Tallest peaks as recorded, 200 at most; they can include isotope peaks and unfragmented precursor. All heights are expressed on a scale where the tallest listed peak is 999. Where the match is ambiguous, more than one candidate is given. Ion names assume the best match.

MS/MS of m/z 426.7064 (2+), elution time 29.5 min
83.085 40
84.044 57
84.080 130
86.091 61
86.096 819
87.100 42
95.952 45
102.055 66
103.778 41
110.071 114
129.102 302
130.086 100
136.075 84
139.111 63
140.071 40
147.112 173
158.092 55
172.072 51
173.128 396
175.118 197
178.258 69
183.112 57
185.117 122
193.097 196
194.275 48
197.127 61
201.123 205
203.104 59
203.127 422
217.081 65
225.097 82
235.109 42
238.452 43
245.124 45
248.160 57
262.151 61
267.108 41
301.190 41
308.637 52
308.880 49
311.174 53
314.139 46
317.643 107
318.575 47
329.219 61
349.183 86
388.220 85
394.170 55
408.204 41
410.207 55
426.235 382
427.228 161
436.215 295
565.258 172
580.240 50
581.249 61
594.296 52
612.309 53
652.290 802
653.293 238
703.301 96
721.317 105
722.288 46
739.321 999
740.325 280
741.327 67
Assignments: E-H2O immonium at 84.044, L/I immonium at 86.096, L/I immonium iso1 at 87.100, E immonium at 102.055, y1-NH3 at 158.092, a2 at 173.128, y1 at 175.118, b2-H2O at 183.112, b2 at 201.123, int. SE at 217.081, y2-NH3 at 245.124, y2 at 262.151, y6-H2O++ at 317.643, y3 at 349.183, y4 at 436.215, y5 at 565.258, y6 at 652.290, y6 iso1 at 653.293, y7-H2O at 721.317, y7-NH3 at 722.288, y7 at 739.321, y7 iso1 at 740.325, y7 iso2 at 741.327
Ranked matches:
#1 ISSESSSR, probability 0.99
Modifications: none; Formula: C32H57N11O16; Share of listed intensity explained: 57%; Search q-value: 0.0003; Neutral mass: 851.398 Da; Stretches of unproven order: none

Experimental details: Sample details: organism: Saccharomyces cerevisiae. Digestion: trypsin. The fragments were produced by HCD.